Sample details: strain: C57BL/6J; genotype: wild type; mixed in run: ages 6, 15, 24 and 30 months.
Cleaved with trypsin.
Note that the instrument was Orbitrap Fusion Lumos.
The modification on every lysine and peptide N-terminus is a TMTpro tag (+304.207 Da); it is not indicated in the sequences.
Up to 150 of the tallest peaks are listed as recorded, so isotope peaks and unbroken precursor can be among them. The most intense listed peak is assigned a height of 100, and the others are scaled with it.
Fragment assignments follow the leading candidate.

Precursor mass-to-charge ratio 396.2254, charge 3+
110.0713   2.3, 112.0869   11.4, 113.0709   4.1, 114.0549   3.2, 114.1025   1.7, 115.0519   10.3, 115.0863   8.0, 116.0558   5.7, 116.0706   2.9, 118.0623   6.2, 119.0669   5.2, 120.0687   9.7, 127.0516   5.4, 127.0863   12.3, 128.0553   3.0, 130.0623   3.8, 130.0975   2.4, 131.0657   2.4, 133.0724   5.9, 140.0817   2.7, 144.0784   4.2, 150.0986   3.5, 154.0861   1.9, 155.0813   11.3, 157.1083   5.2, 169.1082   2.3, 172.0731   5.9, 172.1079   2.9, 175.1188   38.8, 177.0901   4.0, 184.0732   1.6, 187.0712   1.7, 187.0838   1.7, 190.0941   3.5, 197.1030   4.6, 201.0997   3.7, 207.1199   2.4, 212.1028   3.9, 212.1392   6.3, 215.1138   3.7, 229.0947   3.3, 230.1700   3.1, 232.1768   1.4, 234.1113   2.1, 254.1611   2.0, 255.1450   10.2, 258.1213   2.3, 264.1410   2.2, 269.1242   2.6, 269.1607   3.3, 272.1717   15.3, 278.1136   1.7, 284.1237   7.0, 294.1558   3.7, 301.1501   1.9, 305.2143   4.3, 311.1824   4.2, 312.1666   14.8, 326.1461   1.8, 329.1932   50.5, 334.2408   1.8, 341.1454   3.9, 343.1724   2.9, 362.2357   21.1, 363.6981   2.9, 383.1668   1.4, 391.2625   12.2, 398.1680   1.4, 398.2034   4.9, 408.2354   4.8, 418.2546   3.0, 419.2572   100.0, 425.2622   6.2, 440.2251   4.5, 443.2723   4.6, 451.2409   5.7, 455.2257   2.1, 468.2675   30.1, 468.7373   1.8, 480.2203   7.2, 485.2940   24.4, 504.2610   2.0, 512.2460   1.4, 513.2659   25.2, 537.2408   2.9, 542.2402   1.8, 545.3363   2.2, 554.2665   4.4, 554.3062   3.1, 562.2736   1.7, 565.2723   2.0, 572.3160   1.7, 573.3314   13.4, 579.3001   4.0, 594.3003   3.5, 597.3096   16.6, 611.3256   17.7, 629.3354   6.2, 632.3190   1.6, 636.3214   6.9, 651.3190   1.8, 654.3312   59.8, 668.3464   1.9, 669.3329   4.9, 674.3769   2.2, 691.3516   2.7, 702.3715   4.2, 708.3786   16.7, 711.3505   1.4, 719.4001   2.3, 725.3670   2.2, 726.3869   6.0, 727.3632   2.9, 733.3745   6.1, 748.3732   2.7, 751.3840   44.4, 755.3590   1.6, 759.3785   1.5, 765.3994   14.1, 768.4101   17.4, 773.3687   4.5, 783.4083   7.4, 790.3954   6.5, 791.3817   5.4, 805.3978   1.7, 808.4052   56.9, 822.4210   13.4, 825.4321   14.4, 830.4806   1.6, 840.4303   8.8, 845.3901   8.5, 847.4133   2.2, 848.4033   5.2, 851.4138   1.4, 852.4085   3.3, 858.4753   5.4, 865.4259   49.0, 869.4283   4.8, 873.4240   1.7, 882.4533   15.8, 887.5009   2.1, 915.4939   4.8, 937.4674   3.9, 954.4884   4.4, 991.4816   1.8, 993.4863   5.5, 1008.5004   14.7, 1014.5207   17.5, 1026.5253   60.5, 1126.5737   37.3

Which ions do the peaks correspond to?
175.1188 is y1 | 272.1717 is y2 | 329.1932 is y3 | 485.2940 is y4 | 768.4101 is y7 | 825.4321 is y8 | 362.2357 is b1 | 419.2572 is b2 | 573.3314 is b4 | 702.3715 is b5 | 858.4753 is b6 | 915.4939 is b7 | 157.1083 is y1-H2O | 254.1611 is y2-H2O | 255.1450 is y2-NH3 | 311.1824 is y3-H2O | 312.1666 is y3-NH3 | 468.2675 is y4-NH3 | 597.3096 is y5-NH3 | 654.3312 is y6-NH3 | 751.3840 is y7-NH3 | 808.4052 is y8-NH3 | 334.2408 is a1 | 391.2625 is a2 | 545.3363 is a4 | 674.3769 is a5 | 830.4806 is a6 | 887.5009 is a7 | 127.0863 is int(GP-CO) | 155.0813 is int(GP) | 187.0712 is int(GE) | 212.1028 is int(GPG) | 284.1237 is int(PGE) | 341.1454 is int(GPGE) | 343.1724 is int(GER) | 440.2251 is int(PGER) | 594.3003 is int(PGERGP) | 112.0869 is Imm-R-NH3 | 305.2143 is cleaved tag

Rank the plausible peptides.
GGPGERGPR, 99%

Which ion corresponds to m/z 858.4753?
The ion observed at m/z 858.4753 is b6. It represents the first 6 residues (GGPGER), charge 1+.

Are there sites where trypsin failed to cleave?
The count is 1, after R6.

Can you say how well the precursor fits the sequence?
That is an error of +0.4 ppm, since the calculated m/z is 396.2252.